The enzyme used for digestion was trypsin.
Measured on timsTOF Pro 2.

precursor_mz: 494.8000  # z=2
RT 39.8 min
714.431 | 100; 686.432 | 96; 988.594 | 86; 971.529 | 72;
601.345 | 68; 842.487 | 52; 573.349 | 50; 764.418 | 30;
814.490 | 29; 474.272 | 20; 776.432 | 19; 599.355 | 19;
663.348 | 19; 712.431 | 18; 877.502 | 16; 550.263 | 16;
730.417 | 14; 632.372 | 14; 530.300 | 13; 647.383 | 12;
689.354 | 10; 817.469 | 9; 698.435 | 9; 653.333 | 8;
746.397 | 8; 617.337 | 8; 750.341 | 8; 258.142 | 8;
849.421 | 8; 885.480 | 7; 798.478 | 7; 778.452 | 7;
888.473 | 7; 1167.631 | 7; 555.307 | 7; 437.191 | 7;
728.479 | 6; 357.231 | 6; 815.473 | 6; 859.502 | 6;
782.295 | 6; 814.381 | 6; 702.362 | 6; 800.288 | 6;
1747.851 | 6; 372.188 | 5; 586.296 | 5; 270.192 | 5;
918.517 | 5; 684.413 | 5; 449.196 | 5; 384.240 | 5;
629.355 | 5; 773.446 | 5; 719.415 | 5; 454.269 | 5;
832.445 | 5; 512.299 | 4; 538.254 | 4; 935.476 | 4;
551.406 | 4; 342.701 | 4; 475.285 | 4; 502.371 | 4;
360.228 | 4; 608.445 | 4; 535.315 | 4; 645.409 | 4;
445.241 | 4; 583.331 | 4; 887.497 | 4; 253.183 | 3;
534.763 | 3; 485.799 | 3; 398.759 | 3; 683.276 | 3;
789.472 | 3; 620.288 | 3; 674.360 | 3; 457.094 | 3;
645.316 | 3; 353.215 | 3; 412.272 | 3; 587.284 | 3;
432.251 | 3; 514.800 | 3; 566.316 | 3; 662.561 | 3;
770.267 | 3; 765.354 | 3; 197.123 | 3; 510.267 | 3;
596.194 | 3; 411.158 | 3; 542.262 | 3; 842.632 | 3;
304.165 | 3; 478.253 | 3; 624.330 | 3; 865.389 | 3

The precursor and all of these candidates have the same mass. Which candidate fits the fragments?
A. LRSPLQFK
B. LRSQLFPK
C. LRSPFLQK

C

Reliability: near certain, 99%
Peaks accounted for: 535.32 is y4 | 632.37 is y5 | 719.42 is y6 | 270.19 is b2 | 357.23 is b3 | 454.27 is b4 | 601.35 is b5 | 714.43 is b6 | 842.49 is b7 | 258.14 is y2-NH3 | 583.33 is b5-H2O | 573.35 is a5 | 686.43 is a6 | 814.49 is a7 | 485.80 is p-H2O++ | 988.59 is p | 445.24 is SPFL internal